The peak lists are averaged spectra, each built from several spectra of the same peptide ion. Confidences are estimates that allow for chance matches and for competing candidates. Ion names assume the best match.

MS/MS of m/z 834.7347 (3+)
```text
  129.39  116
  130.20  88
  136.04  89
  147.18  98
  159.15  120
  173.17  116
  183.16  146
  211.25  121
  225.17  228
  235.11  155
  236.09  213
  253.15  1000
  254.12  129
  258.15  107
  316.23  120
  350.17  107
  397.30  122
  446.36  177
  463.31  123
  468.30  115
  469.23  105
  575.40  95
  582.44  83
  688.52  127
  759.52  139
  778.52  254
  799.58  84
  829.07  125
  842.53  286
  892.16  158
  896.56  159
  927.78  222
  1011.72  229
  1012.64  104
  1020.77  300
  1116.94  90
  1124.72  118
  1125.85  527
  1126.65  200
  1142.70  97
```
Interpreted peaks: 147.18 -> y1 +K, 446.36 -> y4 +GLE, 575.40 -> y5 +E, 688.52 -> y6 +L, 759.52 -> y7 +A, 896.56 -> y8 +H, 1124.72 -> y10 +ID, 799.58 -> y14++, 892.16 -> y16++ +NA, 927.78 -> y17++ +A, 1020.77 -> y18++ +W, 1125.85 -> y20++ +PL, 253.15 -> b2 +DH, 350.17 -> b3 +P, 463.31 -> b4 +L, 258.15 -> y2-H2O, 235.11 -> b2-H2O, 225.17 -> a2, 1011.72 -> y9 or y18-H2O++, 829.07 -> precursor-H2O+++, 159.15 -> imm. W
Suggested sequence: DHPLWANATDQEIDHALEGLEK [0.99]
Modifications: none
Molecular formula: C109H164N30O38
Bonds covered: 13 of 21
Residues whose order the peaks leave open: D1-H2, N7-A8, T9-E12, I13-D14, G19-E21

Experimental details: Organism: Zea mays. Ions fragmented via HCD. Fragments were measured at unit resolution, so match them within 0.5 m/z.